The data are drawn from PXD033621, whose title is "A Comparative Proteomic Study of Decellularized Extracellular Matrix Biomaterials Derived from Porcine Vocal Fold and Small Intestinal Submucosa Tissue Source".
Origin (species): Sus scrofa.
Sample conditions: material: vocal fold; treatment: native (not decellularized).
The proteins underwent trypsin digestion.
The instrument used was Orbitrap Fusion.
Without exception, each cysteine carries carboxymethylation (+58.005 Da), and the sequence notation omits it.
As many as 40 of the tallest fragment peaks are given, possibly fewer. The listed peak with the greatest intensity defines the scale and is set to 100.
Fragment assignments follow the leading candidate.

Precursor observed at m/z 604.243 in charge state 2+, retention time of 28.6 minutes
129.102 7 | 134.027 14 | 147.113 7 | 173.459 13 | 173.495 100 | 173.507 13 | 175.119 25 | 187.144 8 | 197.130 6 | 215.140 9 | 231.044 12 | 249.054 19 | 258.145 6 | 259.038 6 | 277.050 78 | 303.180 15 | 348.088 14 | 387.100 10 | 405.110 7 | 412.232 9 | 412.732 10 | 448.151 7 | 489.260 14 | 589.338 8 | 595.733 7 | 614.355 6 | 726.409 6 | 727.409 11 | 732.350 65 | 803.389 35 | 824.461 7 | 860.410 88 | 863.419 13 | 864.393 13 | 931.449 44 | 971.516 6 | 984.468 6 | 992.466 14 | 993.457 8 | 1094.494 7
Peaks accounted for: y1 175.119, y2 303.180, y3 489.260, y5 732.350, y6 803.389, y7 860.410, y8 931.449, b2 277.050, b3 348.088, b4 405.110, b2-H2O 259.038, b4-H2O 387.100, a1 134.027, a2 249.054, parent-NH3^2 595.733
Candidates, best first:
* CDAGAENWQR 0.99
Modifications: only the fixed ones | Formula: C48H70N16O19S | Calculated monoisotopic mass: 1206.4724 Da | Bonds covered: 7 of 9 | Precursor neutral mass: 1206.471 Da